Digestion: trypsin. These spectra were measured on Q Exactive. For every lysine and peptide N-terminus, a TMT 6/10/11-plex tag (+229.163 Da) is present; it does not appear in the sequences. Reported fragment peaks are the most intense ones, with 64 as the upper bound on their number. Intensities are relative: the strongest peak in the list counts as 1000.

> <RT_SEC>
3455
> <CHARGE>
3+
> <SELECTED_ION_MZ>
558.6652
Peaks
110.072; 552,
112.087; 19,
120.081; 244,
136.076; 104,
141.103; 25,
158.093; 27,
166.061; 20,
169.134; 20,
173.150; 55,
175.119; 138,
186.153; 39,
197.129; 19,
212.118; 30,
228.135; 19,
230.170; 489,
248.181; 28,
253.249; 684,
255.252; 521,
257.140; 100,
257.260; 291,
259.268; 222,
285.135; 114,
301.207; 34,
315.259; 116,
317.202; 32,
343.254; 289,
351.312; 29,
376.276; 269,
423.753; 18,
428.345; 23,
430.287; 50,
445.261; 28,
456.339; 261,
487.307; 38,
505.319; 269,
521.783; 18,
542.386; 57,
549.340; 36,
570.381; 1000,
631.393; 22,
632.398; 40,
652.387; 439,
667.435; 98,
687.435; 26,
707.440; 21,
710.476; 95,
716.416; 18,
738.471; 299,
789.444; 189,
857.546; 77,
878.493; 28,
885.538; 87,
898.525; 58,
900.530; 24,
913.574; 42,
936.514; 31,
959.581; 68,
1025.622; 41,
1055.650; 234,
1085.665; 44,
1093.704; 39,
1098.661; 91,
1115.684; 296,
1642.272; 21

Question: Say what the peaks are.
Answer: y1 +K 376.276, y2 +E 505.319, y3 +F 652.387, y4 +H 789.444, y5 +F 936.514, b1 +I 343.254, b2 +I 456.339, b3 +N 570.381, b4 +P 667.435, b5 +A 738.471, b6 +F 885.538, y2-H2O 487.307, a1 315.259, a2 428.345, a3 542.386, a5 710.476, a6 857.546, int IN 228.135, int FH-CO 257.140, int FH 285.135, H immonium 110.072, F immonium 120.081, whole tag 230.170

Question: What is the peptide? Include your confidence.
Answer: IINPAFHFEK
How sure: 99%

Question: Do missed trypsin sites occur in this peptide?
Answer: Missed cleavages: none.

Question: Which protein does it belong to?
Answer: Cytochrome P450 (KIW84_010073, A0A9D4YMG7, Pisum sativum), residues 153 to 162; number of other genes with the same peptide: 1.

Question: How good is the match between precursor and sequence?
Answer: theoretical_mz=558.6642; error=+1.9 ppm.